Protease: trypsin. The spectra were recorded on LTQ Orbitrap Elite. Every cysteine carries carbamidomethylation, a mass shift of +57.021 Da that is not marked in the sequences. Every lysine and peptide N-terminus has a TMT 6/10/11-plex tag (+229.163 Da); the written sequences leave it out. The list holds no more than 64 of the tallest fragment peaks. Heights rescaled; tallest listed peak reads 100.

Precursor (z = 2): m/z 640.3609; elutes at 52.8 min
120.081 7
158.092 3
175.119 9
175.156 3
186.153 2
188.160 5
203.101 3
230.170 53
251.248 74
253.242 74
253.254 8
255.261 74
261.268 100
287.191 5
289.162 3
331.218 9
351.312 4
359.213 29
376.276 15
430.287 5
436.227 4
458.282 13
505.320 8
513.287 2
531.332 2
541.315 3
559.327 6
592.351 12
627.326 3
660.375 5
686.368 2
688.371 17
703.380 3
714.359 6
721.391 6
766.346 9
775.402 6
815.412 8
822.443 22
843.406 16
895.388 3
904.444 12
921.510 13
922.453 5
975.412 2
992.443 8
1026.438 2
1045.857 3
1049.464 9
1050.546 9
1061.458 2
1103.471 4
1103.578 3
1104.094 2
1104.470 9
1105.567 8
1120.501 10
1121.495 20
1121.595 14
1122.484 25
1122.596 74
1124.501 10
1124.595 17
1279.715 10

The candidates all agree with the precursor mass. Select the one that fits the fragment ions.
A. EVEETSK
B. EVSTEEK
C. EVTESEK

Option C. The matched b and y ions number 6 for A, 8 for B and 12 for C.

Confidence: 99%
Labelled peaks: {"tag ion": 230.170, "a1": 331.218, "b1": 359.213, "y1": 376.276, "a2": 430.287, "b2": 458.282, "y2": 505.320, "a3": 531.332, "b3-18": 541.315, "b3": 559.327, "y3": 592.351, "a4": 660.375, "b4": 688.371, "y4-18": 703.380, "y4": 721.391, "b5": 775.402, "y5": 822.443, "b6": 904.444, "y6": 921.510, "p": 1279.715}
Further peaks fit a co-eluting peptide: GPEGGSEFNR, charge 2, m/z 639.82; its peaks: y1 175.119, y2 289.162, y3 436.227, b3 513.287, b5 627.326, b6 714.359, y7 766.346, b7 843.406, y8 895.388, y9 992.443